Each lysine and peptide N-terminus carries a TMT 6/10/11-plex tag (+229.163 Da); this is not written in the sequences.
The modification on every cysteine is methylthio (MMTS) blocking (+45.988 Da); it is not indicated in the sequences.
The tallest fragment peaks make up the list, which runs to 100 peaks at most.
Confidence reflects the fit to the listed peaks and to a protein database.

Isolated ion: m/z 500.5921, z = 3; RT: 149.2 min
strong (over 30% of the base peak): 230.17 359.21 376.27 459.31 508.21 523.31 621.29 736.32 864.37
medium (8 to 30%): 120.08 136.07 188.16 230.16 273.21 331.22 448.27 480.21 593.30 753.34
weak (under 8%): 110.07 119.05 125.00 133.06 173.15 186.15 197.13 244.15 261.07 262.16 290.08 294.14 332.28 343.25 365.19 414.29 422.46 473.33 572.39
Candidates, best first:
* ECLDQLM[+15.9949]K: 99%
Modified residues: oxidation on M7 | Elemental formula: C57[13C]8H112N12[15N]2O19S3 | Intensity explained: 77% | Bond coverage: 7 of 7 | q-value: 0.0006 | Protein match: Protein Niban 1 (Niban1, Q9ESN0) | Position in protein: 390-397 | Species: Rattus norvegicus | Precursor neutral mass: 1498.754 Da
Peak labels: 230.16: y2-CH4SO++, 230.17: intact tag, 262.16: y2++, 331.22: a1+, 359.21: b1+, 376.27: y1+, 459.31: y2-CH4SO+, 480.21: a2+, 508.21: b2+, 523.31: y2+, 572.39: y3-CH4SO+, 593.30: a3+, 621.29: b3+, 736.32: b4+, 864.37: b5+

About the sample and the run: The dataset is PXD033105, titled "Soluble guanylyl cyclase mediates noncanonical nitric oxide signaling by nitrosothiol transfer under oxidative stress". Species listed for the study: Mus musculus and Rattus norvegicus. The protease used was trypsin. Instrument for these spectra: Q Exactive HF.